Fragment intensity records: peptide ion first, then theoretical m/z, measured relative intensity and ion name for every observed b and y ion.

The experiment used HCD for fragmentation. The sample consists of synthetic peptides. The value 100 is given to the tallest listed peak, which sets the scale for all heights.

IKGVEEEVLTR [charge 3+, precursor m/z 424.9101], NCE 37
175.119[40] [y1],
195.129[2] [y3^2],
242.186[6] [b2],
244.663[1] [y4^2],
264.163[1] [b5^2],
276.167[49] [y2],
299.208[2] [b3],
309.184[2] [y5^2],
328.684[1] [b6^2],
389.251[100] [y3],
398.276[2] [b4],
488.319[48] [y4],
527.319[4] [b5],
580.320[1] [y10^2],
617.362[17] [y5],
656.361[5] [b6],
746.404[4] [y6],
785.404[4] [b7],
875.447[2] [y7],
884.472[1] [b8],
974.515[1] [y8],
1031.537[2] [y9]

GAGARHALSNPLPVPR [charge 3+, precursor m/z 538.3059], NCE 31
129.066[1] [b2],
175.119[3] [y1],
234.650[4] [y4^2],
272.172[8] [y2],
275.646[3] [b6^2],
311.164[14] [b7^2],
339.719[5] [y6^2],
367.706[12] [b8^2],
371.240[2] [y3],
411.222[8] [b9^2],
413.226[1] [b5],
468.293[100] [y4],
516.770[36] [b11^2],
550.284[5] [b6],
573.312[5] [b12^2],
581.377[7] [y5],
621.322[10] [b7],
678.430[35] [y6],
734.406[9] [b8],
742.926[5] [y14^2],
792.473[4] [y7],
821.438[5] [b9],
879.505[9] [y8],
935.481[26] [b10]

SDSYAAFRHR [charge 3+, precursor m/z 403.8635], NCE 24
175.119[5] [y1],
203.066[13] [b2],
290.098[1] [b3],
308.177[1] [y4^2],
312.178[1] [y2],
343.696[3] [y5^2],
379.214[17] [y6^2],
460.746[16] [y7^2],
504.262[100] [y8^2],
561.776[26] [y9^2],
615.347[1] [y4],
757.422[1] [y6]

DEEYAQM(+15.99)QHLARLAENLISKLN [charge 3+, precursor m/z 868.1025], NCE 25
133.061[11] [y1],
245.077[43] [b2],
246.145[36] [y2],
374.119[71] [b3],
461.272[34] [y4],
537.183[32] [b4],
608.220[27] [b5],
671.396[34] [y12^2],
727.938[26] [y13^2],
801.372[19] [b13^2],
836.891[32] [b14^2],
860.497[19] [y15^2],
934.015[22] [y16^2],
958.434[34] [b16^2],
998.044[49] [y17^2],
1014.976[60] [b17^2],
1033.562[82] [y18^2],
1071.518[100] [b18^2],
1115.094[57] [y19^2],
1179.081[44] [b20^2],
1179.615[69] [y20^2]

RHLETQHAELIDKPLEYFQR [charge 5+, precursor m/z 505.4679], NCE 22
204.129[19] [b3^2],
225.627[18] [y3^2],
268.651[51] [b4^2],
294.167[62] [b2],
301.491[40] [b7^3],
303.178[21] [y2],
307.158[30] [y4^2],
325.170[98] [b8^3],
368.184[96] [b9^3],
450.246[45] [y3],
451.733[96] [b7^2],
474.598[18] [y11^3],
476.748[47] [y7^2],
481.916[28] [b12^3],
536.294[18] [b4],
551.773[40] [b9^2],
598.309[60] [y9^2],
608.315[53] [b10^2],
613.309[56] [y4],
637.674[59] [b16^3],
654.851[59] [y10^2],
663.346[100] [y16^3],
692.029[35] [b17^3],
706.360[51] [y17^3],
711.393[100] [y11^2],
722.371[31] [b12^2],
742.352[28] [y5],
775.914[67] [y12^2],
811.433[23] [y13^2]